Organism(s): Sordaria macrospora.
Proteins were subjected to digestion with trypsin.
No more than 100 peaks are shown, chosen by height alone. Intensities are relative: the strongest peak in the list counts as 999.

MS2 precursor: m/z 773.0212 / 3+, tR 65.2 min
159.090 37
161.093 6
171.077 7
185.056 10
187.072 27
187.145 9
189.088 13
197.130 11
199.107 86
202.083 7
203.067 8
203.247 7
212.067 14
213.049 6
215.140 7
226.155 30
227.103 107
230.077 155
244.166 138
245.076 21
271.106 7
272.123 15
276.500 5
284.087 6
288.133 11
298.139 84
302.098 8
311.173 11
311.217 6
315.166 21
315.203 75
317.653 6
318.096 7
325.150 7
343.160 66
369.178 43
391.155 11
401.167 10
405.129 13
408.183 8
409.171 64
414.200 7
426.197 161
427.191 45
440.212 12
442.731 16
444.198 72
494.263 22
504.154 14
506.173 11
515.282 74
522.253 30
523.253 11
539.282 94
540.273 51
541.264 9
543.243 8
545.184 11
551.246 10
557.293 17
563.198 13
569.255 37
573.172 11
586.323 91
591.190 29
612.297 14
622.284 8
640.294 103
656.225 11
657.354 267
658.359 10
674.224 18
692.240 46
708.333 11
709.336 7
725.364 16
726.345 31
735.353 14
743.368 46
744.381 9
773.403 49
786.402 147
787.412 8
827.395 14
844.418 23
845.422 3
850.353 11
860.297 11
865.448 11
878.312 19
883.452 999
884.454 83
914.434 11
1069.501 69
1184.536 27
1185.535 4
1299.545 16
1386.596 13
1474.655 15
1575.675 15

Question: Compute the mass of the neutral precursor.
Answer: The neutral mass is 2316.042 Da, from (m/z − 1.00728) × 3.

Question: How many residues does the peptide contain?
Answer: Number of residues: 22.

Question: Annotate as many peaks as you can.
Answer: y2+ +PK 244.17, y3+ +A 315.20, y5+ +AE 515.28, y6+ +A 586.32, y7+ +A 657.35, y8+ +E 786.40, y9+ +P 883.45, y11+ +GE 1069.50, y12+ +N[Deamidated] 1184.54, y14+ +SD 1386.60, b2+ +DN 230.08, b3+ +L 343.16, b5+ +TL 557.29, b6+ +W 743.37, b7+ +T 844.42, y2-H2O+ 226.16, y9-H2O+ 865.45, b2-H2O+ 212.07, b2-NH3+ 213.05, b3-H2O+ 325.15, b4-H2O+ 426.20, b5-H2O+ 539.28, b5-NH3+ 540.27, b6-H2O+ 725.36, b6-NH3+ 726.35, b7-NH3+ 827.40, b8-NH3+ 914.43, a2+ 202.08, a3+ 315.17, internal-TS-CO 161.09, internal-TS-H2O 171.08, internal-SD-H2O 185.06, internal-GE 187.07, internal-LT-CO 187.15, internal-TS 189.09, internal-LT-H2O 197.13, internal-EP-CO 199.11, internal-SD 203.07, internal-LT 215.14, internal-EP 227.10, internal-EAA 272.12, internal-N[Deamidated]GE-H2O 284.09, internal-WT 288.13, internal-PEA 298.14, internal-N[Deamidated]GE 302.10, internal-PEAA 369.18, internal-PEAAA 440.21, internal-PEAAAE 569.26, W immonium 159.09, y7+ 13C 658.36, y8+ 13C 787.41, b7+ 13C 845.42, y9+ 13C 884.45, y12+ 13C 1185.54

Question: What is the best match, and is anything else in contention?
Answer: DNLTLWTSSDN[Deamidated]GEPEAAAEAPK
How sure: 98%
Alternative assignments: none found